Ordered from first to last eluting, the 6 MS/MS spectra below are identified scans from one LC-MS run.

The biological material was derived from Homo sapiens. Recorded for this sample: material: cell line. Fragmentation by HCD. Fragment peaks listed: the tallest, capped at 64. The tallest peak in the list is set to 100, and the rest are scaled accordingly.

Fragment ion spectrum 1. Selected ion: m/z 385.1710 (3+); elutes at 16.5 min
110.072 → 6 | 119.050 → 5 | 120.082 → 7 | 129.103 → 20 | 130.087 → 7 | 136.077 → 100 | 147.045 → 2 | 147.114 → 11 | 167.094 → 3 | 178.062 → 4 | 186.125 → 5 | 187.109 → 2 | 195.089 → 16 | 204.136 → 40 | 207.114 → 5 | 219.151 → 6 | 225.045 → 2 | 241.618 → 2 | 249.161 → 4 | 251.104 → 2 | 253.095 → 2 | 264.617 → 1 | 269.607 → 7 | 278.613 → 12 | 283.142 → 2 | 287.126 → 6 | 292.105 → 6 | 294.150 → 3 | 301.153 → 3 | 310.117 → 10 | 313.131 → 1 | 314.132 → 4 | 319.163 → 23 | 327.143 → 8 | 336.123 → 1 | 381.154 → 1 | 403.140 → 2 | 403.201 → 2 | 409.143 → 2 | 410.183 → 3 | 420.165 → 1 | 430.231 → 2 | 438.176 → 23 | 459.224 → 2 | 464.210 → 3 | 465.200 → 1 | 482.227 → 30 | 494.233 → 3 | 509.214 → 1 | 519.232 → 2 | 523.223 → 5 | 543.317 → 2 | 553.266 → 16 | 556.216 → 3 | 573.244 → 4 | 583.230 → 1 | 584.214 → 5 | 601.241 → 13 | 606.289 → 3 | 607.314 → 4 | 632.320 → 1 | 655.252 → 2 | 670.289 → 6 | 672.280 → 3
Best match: GHDQYAYDGK [0.85] or GHN[+0.9840]QYAYDGK [0.05]
Backbone bonds with an ion: 8 of 9
Annotation (top candidate): 110.072 imm. H; 129.103 y1-H2O+; 130.087 y1-NH3+; 136.077 imm. Y; 147.114 y1+; 167.094 a2+; 186.125 y2-H2O+; 187.109 y2-NH3+; 195.089 b2+; 204.136 y2+; 241.618 y4++; 253.095 internal-HD; 292.105 b3-H2O+; 301.153 y3-H2O+; 310.117 b3+; 319.163 y3+; 336.123 internal-YDG; 381.154 internal-HDQ; 410.183 a4+; 420.165 b4-H2O+; 438.176 b4+; 465.200 y4-NH3+; 482.227 y4+; 553.266 y5+; 573.244 a5+; 583.230 b5-H2O+; 584.214 b5-NH3+; 601.241 b5+; 655.252 b6-NH3+; 672.280 b6+

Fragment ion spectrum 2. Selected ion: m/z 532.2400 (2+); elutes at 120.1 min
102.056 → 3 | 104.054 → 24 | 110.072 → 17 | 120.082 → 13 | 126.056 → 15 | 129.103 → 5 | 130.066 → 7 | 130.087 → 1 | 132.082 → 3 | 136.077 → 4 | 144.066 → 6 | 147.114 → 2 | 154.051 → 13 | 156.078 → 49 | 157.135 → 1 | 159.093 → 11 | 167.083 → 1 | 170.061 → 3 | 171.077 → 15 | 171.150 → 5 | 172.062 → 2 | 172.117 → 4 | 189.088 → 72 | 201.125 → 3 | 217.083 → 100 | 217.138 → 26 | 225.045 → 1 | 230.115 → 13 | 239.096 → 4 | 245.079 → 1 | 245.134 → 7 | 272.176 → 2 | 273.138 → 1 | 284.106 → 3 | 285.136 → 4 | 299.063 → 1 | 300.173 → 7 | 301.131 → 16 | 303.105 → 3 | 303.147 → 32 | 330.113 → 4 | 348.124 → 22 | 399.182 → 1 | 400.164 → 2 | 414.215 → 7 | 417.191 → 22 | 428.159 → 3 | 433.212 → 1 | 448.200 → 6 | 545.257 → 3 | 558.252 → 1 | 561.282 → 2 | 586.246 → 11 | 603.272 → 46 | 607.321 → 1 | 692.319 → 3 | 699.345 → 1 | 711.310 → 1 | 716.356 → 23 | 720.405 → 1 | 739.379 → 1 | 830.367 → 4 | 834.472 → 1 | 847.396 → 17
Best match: SEMIWNFH [0.99]
Backbone bonds with an ion: 6 of 7; From protein: Protein-glutamine gamma-glutamyltransferase 2 (TGM2, P21980)
Annotation: 102.056 imm. E; 104.054 imm. M; 110.072 imm. H; 120.082 imm. F; 156.078 y1+; 159.093 imm. W; 189.088 a2+; 217.083 b2+; 217.138 internal-MI-CO; 245.134 internal-MI; 272.176 internal-IW-CO; 273.138 internal-WN-CO; 285.136 y2-H2O+; 300.173 internal-IW; 301.131 internal-WN; 303.147 y2+; 330.113 b3-H2O+; 348.124 b3+; 399.182 y3-H2O+; 400.164 y3-NH3+; 414.215 internal-IWN; 417.191 y3+; 448.200 internal-WNF; 545.257 internal-MIWN; 561.282 internal-IWNF; 586.246 y4-NH3+; 603.272 y4+; 716.356 y5+; 830.367 y6-NH3+; 847.396 y6+

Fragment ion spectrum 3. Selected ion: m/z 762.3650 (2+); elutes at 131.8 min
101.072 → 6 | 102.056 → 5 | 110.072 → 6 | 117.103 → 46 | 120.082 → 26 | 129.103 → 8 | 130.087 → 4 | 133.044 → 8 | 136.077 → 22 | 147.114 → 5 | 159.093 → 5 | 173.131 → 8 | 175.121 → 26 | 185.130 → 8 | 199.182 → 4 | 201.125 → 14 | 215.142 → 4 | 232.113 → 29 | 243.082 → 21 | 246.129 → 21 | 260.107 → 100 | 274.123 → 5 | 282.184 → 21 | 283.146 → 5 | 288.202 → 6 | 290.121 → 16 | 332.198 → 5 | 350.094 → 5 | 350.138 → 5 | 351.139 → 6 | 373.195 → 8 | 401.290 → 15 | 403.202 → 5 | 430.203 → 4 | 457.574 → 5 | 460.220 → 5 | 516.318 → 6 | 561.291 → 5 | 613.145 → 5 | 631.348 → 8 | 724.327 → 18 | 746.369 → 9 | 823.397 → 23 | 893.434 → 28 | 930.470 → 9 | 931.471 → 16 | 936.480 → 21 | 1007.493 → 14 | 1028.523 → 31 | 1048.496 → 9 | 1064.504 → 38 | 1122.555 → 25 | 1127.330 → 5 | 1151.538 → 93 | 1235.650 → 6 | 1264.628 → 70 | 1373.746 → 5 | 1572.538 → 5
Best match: VC[+57.0215]LSGNFDDDLLR [0.99]
Backbone bonds with an ion: 11 of 12; From protein: Probable ATP-dependent RNA helicase DDX60 (DDX60, Q8IY21)
Annotation: 120.082 imm. F; 133.044 imm. C(cam); 173.131 internal-LS-CO; 175.121 y1+; 201.125 internal-LS; 232.113 a2+; 246.129 internal-C[+57.0215]L-CO; 260.107 b2+; 274.123 internal-C[+57.0215]L; 288.202 y2+; 373.195 b3+; 401.290 y3+; 460.220 b4+; 516.318 y4+; 631.348 y5+; 746.369 y6+; 893.434 y7+; 1007.493 y8+; 1064.504 y9+; 1151.538 y10+; 1264.628 y11+

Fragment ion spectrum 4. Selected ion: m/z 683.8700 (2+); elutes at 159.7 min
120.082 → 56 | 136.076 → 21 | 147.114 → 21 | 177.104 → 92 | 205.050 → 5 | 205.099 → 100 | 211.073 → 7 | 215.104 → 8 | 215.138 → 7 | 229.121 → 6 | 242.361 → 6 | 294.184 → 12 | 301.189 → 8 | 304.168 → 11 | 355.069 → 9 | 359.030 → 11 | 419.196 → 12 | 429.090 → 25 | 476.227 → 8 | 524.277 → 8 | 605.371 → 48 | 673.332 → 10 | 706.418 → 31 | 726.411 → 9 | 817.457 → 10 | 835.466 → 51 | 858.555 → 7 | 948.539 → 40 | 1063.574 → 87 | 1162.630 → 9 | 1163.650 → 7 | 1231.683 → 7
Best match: GFVDIETPTLFK [0.99]
Backbone bonds with an ion: 8 of 11; From protein: Aspartate--tRNA ligase, mitochondrial (DARS2, Q6PI48)
Annotation: 120.082 imm. F; 147.114 y1+; 177.104 a2+; 205.099 b2+; 215.104 internal-VD; 229.121 internal-DI; 294.184 y2+; 304.168 b3+; 419.196 b4+; 605.371 y5+; 706.418 y6+; 817.457 y7-H2O+; 835.466 y7+; 948.539 y8+; 1063.574 y9+

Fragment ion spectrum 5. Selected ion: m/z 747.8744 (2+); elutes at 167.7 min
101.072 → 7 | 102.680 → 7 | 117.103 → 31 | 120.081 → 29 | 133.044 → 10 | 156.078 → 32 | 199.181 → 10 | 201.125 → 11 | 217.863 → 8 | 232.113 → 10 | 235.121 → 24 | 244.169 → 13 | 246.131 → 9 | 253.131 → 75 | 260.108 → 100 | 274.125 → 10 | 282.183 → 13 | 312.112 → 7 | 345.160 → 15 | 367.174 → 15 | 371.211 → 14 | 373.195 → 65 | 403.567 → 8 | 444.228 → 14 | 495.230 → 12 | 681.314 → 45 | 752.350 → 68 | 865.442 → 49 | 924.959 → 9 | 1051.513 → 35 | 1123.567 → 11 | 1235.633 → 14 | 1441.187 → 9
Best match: VC[+57.0215]LAWLAWQNPH [0.99]
Backbone bonds with an ion: 10 of 11; From protein: ATP-binding cassette sub-family F member 2 (ABCF2, Q9UG63)
Annotation: 101.072 imm. Q; 133.044 imm. C(cam); 156.078 y1+; 232.113 a2+; 235.121 y2-H2O+; 253.131 y2+; 260.108 b2+; 274.125 internal-C[+57.0215]L; 345.160 internal-C[+57.0215]LA; 367.174 y3+; 371.211 internal-LAW; 373.195 b3+; 444.228 b4+; 495.230 y4+; 681.314 y5+; 752.350 y6+; 865.442 y7+; 1051.513 y8+; 1235.633 y10+

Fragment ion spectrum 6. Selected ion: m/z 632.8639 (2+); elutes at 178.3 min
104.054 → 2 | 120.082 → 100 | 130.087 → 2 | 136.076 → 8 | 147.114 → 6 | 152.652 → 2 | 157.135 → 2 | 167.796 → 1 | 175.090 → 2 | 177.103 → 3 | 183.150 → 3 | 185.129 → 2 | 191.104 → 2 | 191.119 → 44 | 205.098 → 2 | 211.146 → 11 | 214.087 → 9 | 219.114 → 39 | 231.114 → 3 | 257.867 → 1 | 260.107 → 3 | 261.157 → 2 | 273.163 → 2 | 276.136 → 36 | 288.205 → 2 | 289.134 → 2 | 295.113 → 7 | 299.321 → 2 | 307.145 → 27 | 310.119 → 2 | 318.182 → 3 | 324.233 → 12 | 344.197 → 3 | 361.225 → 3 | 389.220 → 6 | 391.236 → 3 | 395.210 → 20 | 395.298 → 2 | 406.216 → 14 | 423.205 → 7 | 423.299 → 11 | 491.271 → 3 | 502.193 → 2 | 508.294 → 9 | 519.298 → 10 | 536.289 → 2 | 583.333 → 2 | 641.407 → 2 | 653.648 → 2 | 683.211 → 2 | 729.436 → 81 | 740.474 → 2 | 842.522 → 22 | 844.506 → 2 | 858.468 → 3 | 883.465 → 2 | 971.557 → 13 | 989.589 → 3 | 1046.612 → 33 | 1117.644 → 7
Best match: FAGFLPLLVC[+57.0215]K [0.99]
Backbone bonds with an ion: 9 of 10; From protein: Importin-4 (IPO4, Q8TEX9)
Annotation: 120.082 imm. F; 130.087 y1-NH3+; 147.114 y1+; 177.103 internal-GF-CO; 183.150 internal-LP-CO; 191.119 a2+; 205.098 internal-GF; 211.146 internal-LP; 219.114 b2+; 260.107 internal-VC[+57.0215]; 276.136 b3+; 289.134 y2-H2O+; 307.145 y2+; 318.182 internal-GFL; 324.233 internal-LPL; 389.220 internal-AGFL; 395.210 a4+; 406.216 y3+; 423.205 b4+; 423.299 internal-PLLV; 508.294 a5+; 519.298 y4+; 536.289 b5+; 583.333 internal-PLLVC[+57.0215]; 729.436 y6+; 842.522 y7+; 989.589 y8+; 1046.612 y9+; 1117.644 y10+